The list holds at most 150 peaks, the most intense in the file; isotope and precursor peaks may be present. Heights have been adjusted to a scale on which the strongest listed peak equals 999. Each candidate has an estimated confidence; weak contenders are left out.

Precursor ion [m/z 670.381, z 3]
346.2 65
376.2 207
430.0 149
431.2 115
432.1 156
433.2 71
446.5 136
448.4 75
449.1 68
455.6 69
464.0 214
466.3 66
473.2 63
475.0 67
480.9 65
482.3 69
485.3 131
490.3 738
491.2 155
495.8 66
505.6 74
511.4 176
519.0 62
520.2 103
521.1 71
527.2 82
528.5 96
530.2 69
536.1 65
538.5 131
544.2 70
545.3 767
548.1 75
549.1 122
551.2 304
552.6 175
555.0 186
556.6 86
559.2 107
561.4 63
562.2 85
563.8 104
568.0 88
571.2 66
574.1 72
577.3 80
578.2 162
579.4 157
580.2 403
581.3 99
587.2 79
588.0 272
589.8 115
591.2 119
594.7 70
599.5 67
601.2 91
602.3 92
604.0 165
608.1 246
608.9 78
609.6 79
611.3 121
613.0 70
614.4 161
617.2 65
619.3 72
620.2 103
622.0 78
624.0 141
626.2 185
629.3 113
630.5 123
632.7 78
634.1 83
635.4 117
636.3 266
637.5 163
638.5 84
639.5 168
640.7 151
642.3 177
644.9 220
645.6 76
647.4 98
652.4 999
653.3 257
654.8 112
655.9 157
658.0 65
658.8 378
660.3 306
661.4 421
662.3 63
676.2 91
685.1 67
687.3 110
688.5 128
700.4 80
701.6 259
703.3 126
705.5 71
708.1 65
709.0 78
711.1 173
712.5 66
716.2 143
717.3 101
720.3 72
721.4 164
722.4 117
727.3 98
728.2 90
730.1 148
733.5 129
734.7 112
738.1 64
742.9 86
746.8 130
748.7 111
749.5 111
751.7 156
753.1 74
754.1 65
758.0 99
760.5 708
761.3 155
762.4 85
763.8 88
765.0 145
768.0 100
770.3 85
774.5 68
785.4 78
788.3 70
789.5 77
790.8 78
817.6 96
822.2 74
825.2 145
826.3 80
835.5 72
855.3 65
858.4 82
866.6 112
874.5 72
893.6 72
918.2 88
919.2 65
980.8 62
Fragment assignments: 376.2 y1 | 490.3 y2 | 491.2 y2 iso1 | 588.0 y8^2+ | 644.9 y9^2+ or b11-H2O^2+ | 711.1 b12^2+ | 721.4 b6 | 758.0 y11^2+ | 760.5 b13^2+ | 817.6 b14^2+ | 835.5 b7
Peptide matches:
1. IFSFLLNTLQENVNK(tmt) (confidence 0.99)
Modified residues: a TMT 6/10/11-plex tag on K15
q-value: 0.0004
Source protein: Exportin-5 (XPO5, Q9HAV4)
Residues: 189-203
Species: Homo sapiens

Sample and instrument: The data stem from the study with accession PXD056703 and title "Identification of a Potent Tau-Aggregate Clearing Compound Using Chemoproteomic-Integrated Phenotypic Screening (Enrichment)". The sample under study is from Homo sapiens. Proteins were proteolysed with trypsin. Spectra were recorded on Orbitrap Fusion Lumos using CID fragmentation. The fragment scans are low resolution (about ±0.5 m/z).